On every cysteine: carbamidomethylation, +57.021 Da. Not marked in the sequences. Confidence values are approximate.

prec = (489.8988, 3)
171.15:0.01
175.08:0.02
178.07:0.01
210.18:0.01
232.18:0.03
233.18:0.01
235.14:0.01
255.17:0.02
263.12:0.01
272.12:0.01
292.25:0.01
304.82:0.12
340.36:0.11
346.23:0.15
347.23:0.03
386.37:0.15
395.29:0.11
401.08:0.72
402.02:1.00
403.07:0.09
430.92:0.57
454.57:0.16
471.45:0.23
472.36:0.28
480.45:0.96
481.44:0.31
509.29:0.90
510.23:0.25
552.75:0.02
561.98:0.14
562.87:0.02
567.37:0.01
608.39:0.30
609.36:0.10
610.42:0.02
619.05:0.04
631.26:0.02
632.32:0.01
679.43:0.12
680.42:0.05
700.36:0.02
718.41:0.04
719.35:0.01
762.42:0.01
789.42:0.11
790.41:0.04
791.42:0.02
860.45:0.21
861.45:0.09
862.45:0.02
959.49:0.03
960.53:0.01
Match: REESESAAVYNGR (99%)
Chemical formula: C59H94N20O24; Precursor mass error: -0.3 ppm; From protein: Transcription regulatory protein SNF2 (SNF2, P22082); Position in protein: 1337-1349; Order not fixed by the main ion series: R1-E5, G12-R13
Peak labels: b9^2 (480.45), y4 (509.29), b8^2 (430.92), y5 (608.39), y4+i (510.23), b9-H2O^2 (471.45), b8 (860.45), y3 (346.23), b7-H2O^2 (386.37), b10^2 (561.98), y6 (679.43), y5^2 (304.82), b7 (789.42), y6^2 (340.36), b7^2 (395.29), y5+i (609.36), b8+i (861.45), y6+i (680.42), b11^2 (619.05), b7+i (790.41), b6 (718.41), y2 (232.18), b9 (959.49), b6-H2O (700.36), b5 (631.26), b9+i (960.53), b6+i (719.35)

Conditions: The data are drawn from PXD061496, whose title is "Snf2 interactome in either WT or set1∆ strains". Species sampled: Saccharomyces cerevisiae. Sample details: material: Snf2-GFP affinity purification; extract: GFP nanobody pull-down, in-gel trypsin digest. Proteins were digested with trypsin. Instrument | Orbitrap Fusion. Fragment m/z values are accurate only to about 0.5.